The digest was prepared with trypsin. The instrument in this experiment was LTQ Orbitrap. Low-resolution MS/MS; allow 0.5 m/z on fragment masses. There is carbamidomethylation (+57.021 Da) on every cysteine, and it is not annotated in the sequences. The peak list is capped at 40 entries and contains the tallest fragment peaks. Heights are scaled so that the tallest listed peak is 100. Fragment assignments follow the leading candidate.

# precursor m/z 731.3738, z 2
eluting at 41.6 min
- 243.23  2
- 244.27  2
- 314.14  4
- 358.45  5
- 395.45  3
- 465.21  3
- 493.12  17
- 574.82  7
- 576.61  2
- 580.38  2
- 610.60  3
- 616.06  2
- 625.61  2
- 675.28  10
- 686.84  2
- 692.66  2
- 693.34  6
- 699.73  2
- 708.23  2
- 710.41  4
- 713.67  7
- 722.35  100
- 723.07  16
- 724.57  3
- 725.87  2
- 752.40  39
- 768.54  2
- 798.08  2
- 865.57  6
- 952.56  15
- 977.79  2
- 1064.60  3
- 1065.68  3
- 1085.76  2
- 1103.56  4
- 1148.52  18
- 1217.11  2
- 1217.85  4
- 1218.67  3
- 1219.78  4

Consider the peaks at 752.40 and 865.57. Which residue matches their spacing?
A gap of 113.17 fits leucine or isoleucine (L/I), residue mass 113.08.

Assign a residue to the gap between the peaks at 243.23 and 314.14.
The residue mass of alanine (A) is 71.04, which matches the gap of 70.91.

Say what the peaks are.
395.45 [y3] | 752.40 [y6] | 865.57 [y7] | 952.56 [y8] | 1148.52 [y10] | 574.82 [y10++] | 1219.78 [y11] | 610.60 [y11++] | 243.23 [b2] | 314.14 [b3] | 710.41 [b7] | 493.12 [b5-NH3] | 580.38 [b6-NH3] | 693.34 [b7-NH3] | 722.35 [p-H2O++]

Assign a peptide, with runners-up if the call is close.
QNAPVSLPMETFK, high, 99%

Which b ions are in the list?
b2, b3 and b7.

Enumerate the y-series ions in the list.
y3, y6, y7, y8, y10 and y11.